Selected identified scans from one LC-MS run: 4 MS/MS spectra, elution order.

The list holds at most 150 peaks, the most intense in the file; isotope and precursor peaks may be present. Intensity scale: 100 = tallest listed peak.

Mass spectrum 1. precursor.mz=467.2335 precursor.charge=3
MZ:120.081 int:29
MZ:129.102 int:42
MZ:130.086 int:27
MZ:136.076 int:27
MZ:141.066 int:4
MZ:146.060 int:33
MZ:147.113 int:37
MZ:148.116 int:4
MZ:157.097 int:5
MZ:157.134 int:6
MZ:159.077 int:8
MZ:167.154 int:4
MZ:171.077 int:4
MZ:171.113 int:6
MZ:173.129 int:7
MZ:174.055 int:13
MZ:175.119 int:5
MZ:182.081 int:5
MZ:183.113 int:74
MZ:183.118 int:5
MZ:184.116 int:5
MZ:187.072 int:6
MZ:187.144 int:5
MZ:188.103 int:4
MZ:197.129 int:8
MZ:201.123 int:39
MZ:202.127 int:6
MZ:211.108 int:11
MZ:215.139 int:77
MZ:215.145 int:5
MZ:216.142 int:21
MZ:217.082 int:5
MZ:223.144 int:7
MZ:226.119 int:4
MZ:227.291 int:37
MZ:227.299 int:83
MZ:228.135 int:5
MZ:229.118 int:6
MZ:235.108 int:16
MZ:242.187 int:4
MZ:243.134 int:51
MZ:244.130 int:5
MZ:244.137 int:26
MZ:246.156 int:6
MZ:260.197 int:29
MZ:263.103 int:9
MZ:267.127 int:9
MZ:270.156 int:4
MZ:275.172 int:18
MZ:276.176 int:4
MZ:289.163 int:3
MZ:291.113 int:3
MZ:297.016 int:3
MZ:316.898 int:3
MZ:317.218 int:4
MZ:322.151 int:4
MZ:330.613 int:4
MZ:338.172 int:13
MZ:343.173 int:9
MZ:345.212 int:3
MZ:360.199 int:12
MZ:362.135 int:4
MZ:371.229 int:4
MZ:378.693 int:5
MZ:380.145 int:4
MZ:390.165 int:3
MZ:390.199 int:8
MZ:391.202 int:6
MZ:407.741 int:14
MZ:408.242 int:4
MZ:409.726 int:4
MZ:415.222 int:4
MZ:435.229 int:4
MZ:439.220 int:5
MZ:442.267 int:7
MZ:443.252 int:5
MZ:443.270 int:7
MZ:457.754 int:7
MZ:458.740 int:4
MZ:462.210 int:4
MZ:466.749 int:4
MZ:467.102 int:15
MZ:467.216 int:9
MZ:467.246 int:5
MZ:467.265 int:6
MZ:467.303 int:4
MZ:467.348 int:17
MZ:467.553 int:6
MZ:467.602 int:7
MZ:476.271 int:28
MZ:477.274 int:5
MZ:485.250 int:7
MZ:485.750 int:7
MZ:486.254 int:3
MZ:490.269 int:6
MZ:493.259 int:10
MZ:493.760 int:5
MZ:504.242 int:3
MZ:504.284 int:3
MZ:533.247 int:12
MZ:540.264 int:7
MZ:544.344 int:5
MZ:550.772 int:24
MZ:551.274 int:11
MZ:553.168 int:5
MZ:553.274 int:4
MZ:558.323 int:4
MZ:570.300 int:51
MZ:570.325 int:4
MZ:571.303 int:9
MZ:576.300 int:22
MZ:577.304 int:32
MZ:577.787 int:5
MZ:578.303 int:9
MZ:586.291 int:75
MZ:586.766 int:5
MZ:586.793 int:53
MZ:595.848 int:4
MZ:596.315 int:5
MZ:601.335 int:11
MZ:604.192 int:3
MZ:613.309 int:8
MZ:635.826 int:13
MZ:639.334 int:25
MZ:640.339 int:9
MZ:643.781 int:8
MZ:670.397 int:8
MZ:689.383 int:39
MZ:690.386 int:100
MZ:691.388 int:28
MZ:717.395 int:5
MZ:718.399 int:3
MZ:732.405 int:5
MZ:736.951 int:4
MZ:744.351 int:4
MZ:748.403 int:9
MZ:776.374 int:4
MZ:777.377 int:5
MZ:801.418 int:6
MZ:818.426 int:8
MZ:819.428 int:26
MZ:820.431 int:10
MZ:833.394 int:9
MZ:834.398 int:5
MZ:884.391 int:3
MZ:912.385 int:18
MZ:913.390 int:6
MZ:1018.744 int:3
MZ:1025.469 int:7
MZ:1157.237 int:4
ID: EVADRW(kyn)YSEIK
Chance of being right: 90%
Chemical formula: C62H94N16O21
Calculated monoisotopic mass: 1398.6779 Da
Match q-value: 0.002
Neutral mass: 1398.679 Da
Peak assignments:
y1: 147.113
y2: 260.197
y4: 476.271
y5: 639.334
y7(2+): 493.259
y8(2+): 550.772
y9(2+): 586.291
y10(2+): 635.826
b2: 229.118
y1-H2O: 129.102
y1-NH3: 130.086
y2-H2O: 242.187
y3-H2O: 371.229
b2-H2O: 211.108
b5-H2O: 553.274
a2: 201.123
int. ADR: 343.173
int. YSE-H2O: 362.135
int. YSE: 380.145
int. DRW(kyn): 462.210
int. ADRW(kyn): 533.247
imm Y: 136.076
y1 M+1: 148.116
a2 M+1: 202.127
y4 M+1: 477.274
y7(2+) M+1: 493.760
y8(2+) M+1: 551.274
y9(2+) M+1: 586.793
y5 M+1: 640.339

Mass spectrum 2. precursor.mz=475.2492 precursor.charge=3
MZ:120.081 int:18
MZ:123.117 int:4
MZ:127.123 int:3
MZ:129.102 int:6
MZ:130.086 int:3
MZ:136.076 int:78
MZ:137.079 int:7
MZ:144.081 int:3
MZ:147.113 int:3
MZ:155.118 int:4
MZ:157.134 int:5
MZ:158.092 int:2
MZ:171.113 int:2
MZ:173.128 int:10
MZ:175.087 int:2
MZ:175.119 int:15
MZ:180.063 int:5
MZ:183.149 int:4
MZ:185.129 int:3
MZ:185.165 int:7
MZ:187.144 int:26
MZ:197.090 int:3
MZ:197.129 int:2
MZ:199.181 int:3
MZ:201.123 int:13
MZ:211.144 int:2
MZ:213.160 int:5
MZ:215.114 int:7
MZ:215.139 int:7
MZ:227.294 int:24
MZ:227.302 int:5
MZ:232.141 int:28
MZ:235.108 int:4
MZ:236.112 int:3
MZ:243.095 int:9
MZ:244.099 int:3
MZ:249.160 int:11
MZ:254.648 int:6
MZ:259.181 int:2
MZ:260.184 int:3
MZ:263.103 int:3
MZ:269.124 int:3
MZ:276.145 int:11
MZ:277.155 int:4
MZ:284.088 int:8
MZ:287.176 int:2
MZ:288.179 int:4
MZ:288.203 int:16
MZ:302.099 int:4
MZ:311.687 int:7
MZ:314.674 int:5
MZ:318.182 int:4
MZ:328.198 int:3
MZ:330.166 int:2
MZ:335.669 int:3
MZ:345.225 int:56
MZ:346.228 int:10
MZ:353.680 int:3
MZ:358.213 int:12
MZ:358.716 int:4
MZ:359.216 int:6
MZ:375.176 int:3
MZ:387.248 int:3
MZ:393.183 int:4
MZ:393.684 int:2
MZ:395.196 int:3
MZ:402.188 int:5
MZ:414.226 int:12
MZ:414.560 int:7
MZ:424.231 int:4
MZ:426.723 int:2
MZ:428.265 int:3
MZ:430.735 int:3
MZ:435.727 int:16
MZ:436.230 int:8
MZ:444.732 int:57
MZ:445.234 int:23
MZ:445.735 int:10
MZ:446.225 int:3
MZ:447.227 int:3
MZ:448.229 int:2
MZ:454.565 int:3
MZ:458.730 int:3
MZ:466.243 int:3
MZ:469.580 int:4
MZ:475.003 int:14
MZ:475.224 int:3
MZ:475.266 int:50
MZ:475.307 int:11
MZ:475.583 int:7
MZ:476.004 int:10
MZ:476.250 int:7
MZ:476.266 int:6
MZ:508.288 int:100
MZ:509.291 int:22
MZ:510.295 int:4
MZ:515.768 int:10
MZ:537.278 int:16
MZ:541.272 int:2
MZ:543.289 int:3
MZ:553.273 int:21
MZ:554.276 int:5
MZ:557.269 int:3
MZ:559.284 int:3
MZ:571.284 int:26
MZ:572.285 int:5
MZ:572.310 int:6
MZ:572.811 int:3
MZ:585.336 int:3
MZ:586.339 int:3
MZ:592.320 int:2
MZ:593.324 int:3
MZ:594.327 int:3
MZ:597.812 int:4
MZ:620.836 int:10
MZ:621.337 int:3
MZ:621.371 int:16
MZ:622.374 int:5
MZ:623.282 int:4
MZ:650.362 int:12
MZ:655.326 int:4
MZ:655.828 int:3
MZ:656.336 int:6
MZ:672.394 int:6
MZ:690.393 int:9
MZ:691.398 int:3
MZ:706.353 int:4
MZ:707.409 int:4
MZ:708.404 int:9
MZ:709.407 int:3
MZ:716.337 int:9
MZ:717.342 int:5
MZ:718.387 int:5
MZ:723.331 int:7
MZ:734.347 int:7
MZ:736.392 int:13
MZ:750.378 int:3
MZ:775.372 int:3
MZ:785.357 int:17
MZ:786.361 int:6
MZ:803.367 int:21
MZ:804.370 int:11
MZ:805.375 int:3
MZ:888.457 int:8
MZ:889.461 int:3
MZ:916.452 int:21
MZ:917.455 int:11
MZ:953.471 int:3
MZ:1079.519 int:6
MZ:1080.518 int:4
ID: ERVGEYS(-h2o)LYIGR
Chance of being right: 90%
Chemical formula: C64H98N18O19
Calculated monoisotopic mass: 1422.7256 Da
Neutral mass: 1422.726 Da
Peak assignments:
y1: 175.119
y2: 232.141
y3: 345.225
y4: 508.288
y4(2+): 254.648
y5: 621.371
y6: 690.393
b5: 571.284
b6: 734.347
b7: 803.367
b7(2+): 402.188
b8: 916.452
b8(2+): 458.730
b9: 1079.519
y1-NH3: 158.092
y2-NH3: 215.114
y3-NH3: 328.198
b2-NH3: 269.124
b4-H2O: 424.231
b5-H2O: 553.273
b6-H2O: 716.337
b7-H2O: 785.357
b7-H2O(2+): 393.183
a5: 543.289
a6: 706.353
a7: 775.372
a8: 888.457
int. IG: 171.113
int. LY-CO: 249.160
int. LY: 277.155
imm Y: 136.076
imm Y M+1: 137.079
y3 M+1: 346.228
b7-H2O(2+) M+1: 393.684
y4 M+1: 509.291
y4 M+2: 510.295
b5-H2O M+1: 554.276
b5 M+1: 572.285
y5 M+1: 622.374
y6 M+1: 691.398
b6-H2O M+1: 717.342
b7-H2O M+1: 786.361
b7 M+1: 804.370
b7 M+2: 805.375
a8 M+1: 889.461
b8 M+1: 917.455
b9 M+1: 1080.518

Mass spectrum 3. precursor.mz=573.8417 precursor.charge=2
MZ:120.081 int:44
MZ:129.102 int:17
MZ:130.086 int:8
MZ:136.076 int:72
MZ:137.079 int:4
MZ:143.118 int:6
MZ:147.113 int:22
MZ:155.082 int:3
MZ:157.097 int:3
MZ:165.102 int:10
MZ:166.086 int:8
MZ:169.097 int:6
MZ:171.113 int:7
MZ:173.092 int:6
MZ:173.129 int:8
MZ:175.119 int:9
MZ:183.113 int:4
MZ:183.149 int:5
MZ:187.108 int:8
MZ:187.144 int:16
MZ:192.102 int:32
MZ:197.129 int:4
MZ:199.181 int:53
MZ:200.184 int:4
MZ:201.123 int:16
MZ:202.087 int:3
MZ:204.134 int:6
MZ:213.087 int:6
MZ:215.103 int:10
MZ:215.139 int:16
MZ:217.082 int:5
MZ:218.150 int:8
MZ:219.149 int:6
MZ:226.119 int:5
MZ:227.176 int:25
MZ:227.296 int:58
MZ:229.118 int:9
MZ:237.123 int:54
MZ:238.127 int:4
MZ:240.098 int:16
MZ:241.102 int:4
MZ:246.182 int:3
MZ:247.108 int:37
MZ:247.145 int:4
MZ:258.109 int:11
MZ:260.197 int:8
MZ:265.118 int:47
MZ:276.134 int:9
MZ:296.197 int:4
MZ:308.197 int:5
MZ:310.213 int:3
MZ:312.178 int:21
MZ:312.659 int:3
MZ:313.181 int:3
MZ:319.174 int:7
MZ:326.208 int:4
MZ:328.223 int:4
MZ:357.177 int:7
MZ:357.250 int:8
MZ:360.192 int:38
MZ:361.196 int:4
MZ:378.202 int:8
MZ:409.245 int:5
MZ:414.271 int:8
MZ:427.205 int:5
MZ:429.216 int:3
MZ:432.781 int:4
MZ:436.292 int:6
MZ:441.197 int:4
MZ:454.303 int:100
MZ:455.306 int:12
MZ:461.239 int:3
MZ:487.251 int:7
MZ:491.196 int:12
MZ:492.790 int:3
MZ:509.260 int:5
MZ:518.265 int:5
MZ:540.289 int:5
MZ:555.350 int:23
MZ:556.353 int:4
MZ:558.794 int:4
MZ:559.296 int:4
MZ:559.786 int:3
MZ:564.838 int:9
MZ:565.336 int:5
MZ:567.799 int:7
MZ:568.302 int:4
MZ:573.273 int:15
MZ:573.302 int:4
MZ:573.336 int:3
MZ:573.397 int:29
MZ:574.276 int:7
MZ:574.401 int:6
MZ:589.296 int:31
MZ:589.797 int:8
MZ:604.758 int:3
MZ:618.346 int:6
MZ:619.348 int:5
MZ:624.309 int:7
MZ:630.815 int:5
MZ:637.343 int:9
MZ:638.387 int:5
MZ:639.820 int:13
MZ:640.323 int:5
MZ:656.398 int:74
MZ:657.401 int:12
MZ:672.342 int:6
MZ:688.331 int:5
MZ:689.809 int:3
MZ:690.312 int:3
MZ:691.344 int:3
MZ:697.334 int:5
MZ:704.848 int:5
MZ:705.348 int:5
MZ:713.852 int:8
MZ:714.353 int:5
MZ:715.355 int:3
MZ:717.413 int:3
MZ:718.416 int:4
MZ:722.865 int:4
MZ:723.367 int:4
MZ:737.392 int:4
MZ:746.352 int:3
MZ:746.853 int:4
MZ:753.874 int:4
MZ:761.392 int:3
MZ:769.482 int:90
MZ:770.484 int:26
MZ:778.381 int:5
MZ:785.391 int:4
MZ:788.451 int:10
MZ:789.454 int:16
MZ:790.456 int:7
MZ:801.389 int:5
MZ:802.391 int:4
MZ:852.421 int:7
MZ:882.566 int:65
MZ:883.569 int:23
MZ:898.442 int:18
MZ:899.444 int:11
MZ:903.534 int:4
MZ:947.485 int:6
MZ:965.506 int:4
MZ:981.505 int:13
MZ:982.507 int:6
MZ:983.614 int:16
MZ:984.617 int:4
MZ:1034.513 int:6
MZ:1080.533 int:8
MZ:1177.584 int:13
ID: YTIITTPPLK
Chance of being right: 99%
Chemical formula: C55H91N11O15
Calculated monoisotopic mass: 1145.6696 Da
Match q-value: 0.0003
Neutral mass: 1145.669 Da
Peptide ends: one end was not made by the enzyme
Peak assignments:
y1: 147.113
y2: 260.197
y3: 357.250
y4: 454.303
y5: 555.350
y6: 656.398
y7: 769.482
y8: 882.566
y9: 983.614
b2: 265.118
b3: 378.202
y1-H2O: 129.102
y1-NH3: 130.086
y4-H2O: 436.292
y6-H2O: 638.387
y8-H2O(2+): 432.781
b2-H2O: 247.108
b3-H2O: 360.192
a2: 237.123
prec-H2O(2+): 564.838
int. TI-CO: 187.144
int. TI-H2O: 197.129
int. II-CO: 199.181
int. TI: 215.139
int. II: 227.176
int. PPL: 308.197
int. TII-H2O: 310.213
int. TII: 328.223
int. TPPL: 409.245
imm Y: 136.076
imm Y M+1: 137.079
int. II-CO M+1: 200.184
a2 M+1: 238.127
b3-H2O M+1: 361.196
y4 M+1: 455.306
y5 M+1: 556.353
prec-H2O(2+) M+1: 565.336
y6 M+1: 657.401
y7 M+1: 770.484
y8 M+1: 883.569
y9 M+1: 984.617

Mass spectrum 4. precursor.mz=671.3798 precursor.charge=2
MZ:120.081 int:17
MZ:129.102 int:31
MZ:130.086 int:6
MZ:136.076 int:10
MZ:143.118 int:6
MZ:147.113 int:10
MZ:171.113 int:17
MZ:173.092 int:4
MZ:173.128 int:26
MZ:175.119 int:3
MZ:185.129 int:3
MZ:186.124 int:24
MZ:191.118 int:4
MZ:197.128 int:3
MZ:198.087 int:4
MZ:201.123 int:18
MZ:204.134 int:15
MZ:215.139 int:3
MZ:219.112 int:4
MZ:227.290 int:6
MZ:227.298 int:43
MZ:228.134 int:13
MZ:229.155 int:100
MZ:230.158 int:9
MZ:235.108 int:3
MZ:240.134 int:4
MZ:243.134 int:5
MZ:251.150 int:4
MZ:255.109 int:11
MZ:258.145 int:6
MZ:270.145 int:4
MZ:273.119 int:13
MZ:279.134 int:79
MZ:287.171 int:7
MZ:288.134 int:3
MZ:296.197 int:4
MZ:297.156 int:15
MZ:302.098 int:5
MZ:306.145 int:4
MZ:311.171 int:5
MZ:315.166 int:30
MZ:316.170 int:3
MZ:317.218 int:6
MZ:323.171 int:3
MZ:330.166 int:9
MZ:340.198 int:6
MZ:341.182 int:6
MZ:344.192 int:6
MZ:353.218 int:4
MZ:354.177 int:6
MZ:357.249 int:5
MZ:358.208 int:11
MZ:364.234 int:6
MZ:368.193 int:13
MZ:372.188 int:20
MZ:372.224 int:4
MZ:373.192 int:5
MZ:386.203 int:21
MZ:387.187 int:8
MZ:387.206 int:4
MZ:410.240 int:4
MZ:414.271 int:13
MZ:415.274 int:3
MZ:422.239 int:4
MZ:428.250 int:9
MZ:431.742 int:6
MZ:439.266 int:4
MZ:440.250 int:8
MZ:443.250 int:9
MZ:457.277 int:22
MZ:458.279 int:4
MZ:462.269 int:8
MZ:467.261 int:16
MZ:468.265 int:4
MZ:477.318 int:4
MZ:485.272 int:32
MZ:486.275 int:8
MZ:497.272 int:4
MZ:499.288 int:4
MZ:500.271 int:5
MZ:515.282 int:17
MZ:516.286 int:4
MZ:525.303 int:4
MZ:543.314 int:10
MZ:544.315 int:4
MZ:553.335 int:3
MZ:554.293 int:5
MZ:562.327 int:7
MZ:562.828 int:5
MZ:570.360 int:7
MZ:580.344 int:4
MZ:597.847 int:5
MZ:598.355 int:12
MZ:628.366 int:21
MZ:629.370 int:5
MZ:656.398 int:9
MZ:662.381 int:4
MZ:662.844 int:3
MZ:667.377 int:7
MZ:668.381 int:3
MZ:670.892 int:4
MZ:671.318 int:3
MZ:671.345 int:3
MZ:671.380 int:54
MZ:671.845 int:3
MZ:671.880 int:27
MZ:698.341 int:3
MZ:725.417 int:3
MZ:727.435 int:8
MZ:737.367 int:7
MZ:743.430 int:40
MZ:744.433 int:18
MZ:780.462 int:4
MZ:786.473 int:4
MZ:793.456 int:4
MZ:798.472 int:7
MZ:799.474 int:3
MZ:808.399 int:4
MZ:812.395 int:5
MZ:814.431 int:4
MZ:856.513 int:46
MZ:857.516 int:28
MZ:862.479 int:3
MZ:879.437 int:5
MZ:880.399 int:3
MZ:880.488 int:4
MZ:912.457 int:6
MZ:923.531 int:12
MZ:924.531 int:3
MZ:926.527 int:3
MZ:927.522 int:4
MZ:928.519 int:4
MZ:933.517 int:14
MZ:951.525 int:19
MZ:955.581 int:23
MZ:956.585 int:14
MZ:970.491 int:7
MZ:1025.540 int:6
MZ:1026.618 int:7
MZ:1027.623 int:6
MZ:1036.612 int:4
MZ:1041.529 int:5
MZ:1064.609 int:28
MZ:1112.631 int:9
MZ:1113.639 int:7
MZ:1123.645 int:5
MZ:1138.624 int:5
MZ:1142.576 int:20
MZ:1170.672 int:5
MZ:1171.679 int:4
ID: FASLHDLQLLGK
Chance of being right: 90%
Chemical formula: C62H100N16O17
Calculated monoisotopic mass: 1340.7452 Da
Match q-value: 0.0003
Neutral mass: 1340.745 Da
Peptide ends: one end was not made by the enzyme
Peak assignments:
y1: 147.113
y2: 204.134
y3: 317.218
y7: 786.473
y8: 923.531
y8(2+): 462.269
y9: 1036.612
y10: 1123.645
y10(2+): 562.327
y11(2+): 597.847
b2: 219.112
b3: 306.145
b8: 912.457
b9: 1025.540
b10: 1138.624
y1-H2O: 129.102
y1-NH3: 130.086
y2-H2O: 186.124
b3-H2O: 288.134
a2: 191.118
prec(2+): 671.380
imm F: 120.081
y10(2+) M+1: 562.828
prec(2+) M+1: 671.880
y8 M+1: 924.531

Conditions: This one is from Homo sapiens. Peptides were generated by digestion with trypsin. Mass spectrometer: Orbitrap Exploris 480. Fragmentation method: HCD.